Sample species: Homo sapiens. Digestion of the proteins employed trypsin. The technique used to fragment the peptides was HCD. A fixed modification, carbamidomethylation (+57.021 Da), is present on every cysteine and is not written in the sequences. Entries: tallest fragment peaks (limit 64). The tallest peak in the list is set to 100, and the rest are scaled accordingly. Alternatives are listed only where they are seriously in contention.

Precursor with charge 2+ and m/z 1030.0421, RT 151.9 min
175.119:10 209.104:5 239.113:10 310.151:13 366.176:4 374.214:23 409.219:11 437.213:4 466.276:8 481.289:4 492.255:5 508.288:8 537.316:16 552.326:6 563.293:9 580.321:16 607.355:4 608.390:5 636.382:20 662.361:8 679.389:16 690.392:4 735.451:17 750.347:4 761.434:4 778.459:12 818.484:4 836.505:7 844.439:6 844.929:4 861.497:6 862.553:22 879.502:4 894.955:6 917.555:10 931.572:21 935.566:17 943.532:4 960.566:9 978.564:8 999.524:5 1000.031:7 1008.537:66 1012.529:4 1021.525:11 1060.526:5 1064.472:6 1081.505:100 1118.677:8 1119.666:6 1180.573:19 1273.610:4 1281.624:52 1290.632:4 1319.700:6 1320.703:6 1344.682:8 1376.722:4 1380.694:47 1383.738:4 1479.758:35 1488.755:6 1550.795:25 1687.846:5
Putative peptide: [Carbamyl]-KVTHAVVTVPAYFNDAQR (0.98)
Molecular formula: C92H143N27O27
Mass error: +2.4 ppm
Share of listed intensity explained: 60%
Backbone bonds with an ion: 11 of 17
Protein's organism: Homo sapiens
Marked peaks:
y1	175.119
internal-HA	209.104
internal-TH	239.113
internal-THA	310.151
y3	374.214
internal-VTHA	409.219
b4-NH3	492.255
a5	552.326
b5-NH3	563.293
b5	580.321
b6-NH3	662.361
b6	679.389
y6	750.347
b7-NH3	761.434
b7	778.459
y15 2+	844.439
b8-H2O	861.497
b8	879.502
y16 2+	894.955
b9-H2O	960.566
b9	978.564
parent-NH3 2+	1021.525
y9-NH3	1064.472
y9	1081.505
y10	1180.573
y11	1281.624
y12	1380.694
y13	1479.758
y14	1550.795
y15	1687.846